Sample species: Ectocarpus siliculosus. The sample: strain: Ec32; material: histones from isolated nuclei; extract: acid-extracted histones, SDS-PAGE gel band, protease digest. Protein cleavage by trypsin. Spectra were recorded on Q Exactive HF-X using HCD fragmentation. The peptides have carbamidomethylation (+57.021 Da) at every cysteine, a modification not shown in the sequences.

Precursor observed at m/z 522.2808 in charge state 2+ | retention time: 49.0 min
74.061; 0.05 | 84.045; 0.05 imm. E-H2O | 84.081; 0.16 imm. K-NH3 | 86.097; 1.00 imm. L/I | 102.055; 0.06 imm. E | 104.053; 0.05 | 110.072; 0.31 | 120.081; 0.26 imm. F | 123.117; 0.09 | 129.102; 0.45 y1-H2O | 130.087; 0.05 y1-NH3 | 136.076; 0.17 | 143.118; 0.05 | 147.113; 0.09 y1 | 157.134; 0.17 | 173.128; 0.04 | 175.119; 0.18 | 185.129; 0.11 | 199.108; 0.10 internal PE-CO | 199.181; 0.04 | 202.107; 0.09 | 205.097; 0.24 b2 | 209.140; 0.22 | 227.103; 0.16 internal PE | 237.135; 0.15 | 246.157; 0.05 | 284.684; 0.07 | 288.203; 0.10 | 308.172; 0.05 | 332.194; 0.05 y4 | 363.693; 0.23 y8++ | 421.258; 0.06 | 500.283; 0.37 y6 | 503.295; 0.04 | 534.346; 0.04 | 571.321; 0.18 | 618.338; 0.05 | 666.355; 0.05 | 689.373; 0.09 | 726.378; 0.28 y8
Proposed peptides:
  FGLPEPAAGGK (high)
Modifications: none | Theoretical neutral mass: 1042.5447 Da | Matched intensity: 59% | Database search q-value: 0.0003 | Source protein: SAP domain-containing protein (Esi_0006_0024, D8LQC6) | Position in protein: 159-169 | Organism: Ectocarpus siliculosus | Observed mass: 1042.547 Da | Order taken from the database: F1-G2, P4-E5, P6-A7, A8-G10